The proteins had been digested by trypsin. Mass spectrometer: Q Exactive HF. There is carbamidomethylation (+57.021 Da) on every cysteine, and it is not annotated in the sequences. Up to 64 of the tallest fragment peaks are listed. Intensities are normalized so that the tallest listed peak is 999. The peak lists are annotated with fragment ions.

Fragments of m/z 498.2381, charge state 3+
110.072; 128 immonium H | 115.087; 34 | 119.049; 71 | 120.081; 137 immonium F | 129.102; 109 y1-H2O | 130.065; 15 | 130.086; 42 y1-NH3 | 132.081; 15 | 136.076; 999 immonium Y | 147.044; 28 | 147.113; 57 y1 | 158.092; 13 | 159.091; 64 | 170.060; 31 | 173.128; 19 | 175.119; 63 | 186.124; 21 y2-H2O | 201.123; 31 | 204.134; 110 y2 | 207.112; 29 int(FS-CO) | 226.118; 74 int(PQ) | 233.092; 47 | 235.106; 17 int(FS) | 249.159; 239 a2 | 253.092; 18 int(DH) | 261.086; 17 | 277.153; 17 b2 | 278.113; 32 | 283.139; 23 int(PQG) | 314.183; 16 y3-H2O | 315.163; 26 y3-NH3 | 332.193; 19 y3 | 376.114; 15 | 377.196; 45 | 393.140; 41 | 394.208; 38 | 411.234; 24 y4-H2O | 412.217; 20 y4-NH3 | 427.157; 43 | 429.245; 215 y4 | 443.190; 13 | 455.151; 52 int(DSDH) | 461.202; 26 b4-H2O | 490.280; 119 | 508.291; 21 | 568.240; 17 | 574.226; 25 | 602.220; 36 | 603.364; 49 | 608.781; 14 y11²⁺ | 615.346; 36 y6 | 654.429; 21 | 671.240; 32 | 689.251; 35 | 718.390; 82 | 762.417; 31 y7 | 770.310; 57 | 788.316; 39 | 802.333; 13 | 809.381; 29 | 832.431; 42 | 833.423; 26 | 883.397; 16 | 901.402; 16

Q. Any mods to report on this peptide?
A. No, none.

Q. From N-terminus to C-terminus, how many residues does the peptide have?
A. It contains 13 residues.

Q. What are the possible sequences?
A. YIDSDHFSVPQGK
P(correct): 99%

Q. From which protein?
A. DUF642 domain-containing protein (LOC100813910, I1MWQ0), residues 240 to 252.

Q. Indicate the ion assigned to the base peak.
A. At m/z 136.076 the ion is immonium Y, which denotes the immonium ion of tyrosine.